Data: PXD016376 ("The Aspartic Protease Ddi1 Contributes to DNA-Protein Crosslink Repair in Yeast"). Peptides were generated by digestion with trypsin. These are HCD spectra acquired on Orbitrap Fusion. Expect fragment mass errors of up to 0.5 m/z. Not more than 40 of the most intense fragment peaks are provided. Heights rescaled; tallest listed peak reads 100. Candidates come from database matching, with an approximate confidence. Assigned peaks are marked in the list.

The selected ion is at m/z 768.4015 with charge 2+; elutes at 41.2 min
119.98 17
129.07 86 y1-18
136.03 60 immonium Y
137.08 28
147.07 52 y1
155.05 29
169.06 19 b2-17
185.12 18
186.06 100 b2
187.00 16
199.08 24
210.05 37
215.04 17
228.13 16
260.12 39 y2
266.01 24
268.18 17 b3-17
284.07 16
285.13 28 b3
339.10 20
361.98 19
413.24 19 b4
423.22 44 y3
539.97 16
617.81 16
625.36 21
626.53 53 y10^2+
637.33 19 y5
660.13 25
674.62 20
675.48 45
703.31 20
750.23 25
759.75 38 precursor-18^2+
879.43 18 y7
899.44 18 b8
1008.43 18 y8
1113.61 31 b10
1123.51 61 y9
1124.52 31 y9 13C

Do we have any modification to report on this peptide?
Negative.

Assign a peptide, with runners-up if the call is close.
ANVKDEEIVDYIK [99%]

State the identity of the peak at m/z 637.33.
The ion at m/z 637.33 is y5, corresponding to the last 5 residues (VDYIK), charge 1+.

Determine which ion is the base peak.
m/z 186.06: b2, the first 2 residues (AN), charge 1+.

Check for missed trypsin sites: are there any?
1, after K4.

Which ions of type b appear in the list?
b2, b3, b4, b8 and b10.